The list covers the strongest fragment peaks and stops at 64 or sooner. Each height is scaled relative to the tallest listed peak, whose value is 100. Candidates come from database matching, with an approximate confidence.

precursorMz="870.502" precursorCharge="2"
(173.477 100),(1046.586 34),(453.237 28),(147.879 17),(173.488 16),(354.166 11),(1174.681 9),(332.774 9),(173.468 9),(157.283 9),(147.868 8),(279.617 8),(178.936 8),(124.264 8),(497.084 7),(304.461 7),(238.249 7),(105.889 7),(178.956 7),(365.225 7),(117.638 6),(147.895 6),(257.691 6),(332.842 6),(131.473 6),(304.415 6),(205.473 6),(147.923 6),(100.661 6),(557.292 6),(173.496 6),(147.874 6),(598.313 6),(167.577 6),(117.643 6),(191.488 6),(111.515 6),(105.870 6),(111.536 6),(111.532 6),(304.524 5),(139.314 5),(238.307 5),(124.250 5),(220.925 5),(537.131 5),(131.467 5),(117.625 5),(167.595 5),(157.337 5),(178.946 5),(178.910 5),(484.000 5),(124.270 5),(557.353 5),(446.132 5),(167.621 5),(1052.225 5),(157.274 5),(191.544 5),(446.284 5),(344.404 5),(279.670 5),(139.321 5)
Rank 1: (pyro)-QEIVIKPLGAYLGDLK
Certainty: 90%
Competing matches: nothing close
Modified residues: cyclisation to pyroglutamate on the N-terminus
Molecular formula: C82H134N18O23
Organism: Nitratidesulfovibrio vulgaris
Peak identities: y10+ = 1046.586; y11+ = 1174.681; b3+ = 354.166; b4+ = 453.237

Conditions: The sample comes from Nitratidesulfovibrio vulgaris str. Hildenborough. Experimental condition: strain: Hildenborough DSM 644; material: whole cell pellet; treatment: no sulfamethoxazole; dose: 0 µM; medium: hydrogen, acetate, sulfate; time: day 31, late stationary phase; extract: tryptic digest of crude extract. The digest was prepared with trypsin. Run on Orbitrap Fusion, fragmented with HCD.